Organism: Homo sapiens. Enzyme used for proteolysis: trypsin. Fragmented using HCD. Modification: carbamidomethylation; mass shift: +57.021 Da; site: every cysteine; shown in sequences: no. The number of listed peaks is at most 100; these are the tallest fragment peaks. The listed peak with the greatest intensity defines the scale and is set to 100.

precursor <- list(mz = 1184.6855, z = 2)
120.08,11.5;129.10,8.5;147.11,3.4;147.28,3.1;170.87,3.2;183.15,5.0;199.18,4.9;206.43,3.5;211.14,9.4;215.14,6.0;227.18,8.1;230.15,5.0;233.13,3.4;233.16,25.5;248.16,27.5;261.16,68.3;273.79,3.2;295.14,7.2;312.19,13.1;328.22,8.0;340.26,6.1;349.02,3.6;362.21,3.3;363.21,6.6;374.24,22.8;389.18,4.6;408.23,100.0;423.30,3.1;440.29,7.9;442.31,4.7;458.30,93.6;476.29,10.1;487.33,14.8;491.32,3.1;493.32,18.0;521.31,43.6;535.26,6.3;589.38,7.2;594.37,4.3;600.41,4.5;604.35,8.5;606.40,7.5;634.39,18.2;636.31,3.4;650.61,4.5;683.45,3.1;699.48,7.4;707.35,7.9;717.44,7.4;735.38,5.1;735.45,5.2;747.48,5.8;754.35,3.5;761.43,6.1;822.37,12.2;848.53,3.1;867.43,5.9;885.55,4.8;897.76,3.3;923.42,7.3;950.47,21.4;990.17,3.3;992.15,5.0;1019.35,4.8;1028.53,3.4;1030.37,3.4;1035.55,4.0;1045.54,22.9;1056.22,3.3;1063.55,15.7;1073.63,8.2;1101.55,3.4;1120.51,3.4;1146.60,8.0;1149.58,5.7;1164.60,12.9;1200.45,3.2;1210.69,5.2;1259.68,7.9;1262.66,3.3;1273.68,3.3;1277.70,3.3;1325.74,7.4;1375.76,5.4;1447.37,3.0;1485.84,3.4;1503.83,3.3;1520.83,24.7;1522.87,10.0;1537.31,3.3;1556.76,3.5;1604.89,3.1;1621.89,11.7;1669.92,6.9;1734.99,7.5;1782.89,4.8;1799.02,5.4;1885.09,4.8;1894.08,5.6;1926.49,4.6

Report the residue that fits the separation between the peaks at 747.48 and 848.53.
The gap comes to 101.05. The residue that fits is threonine (T), residue mass 101.05.

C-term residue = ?
Lysine (K).

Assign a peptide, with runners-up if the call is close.
LFFILLTPVNHSTADKIPLTK
Assignment confidence: 99%
Alternatives: none found

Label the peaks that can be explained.
b3	408.23
y4	458.30
b2	261.16
b4	521.31
y2	248.16
a2	233.16
y14	1520.83
internal FIL	374.24
b5	634.39
a4	493.32
internal FILL	487.33
internal LTP	312.19
y15	1621.89
F immonium	120.08
internal IP	211.14
y1-H2O	129.10
y10	1073.63
internal IL	227.18
internal LLT	328.22
y4-H2O	440.29
a5	606.40
y16	1734.99
y6	699.48
internal FF	295.14
internal PVNHS	535.26
internal ILL	340.26
internal LT	215.14
b6	747.48
y11	1210.69
internal IP-CO	183.15
y2-H2O	230.15
internal IL-CO	199.18
y8	885.55
y1	147.11
internal PVNHST	636.31
y14-NH3	1503.83
b7	848.53

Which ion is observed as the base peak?
For m/z 408.23, the assignment is b3: the first 3 residues (LFF), charge 1+.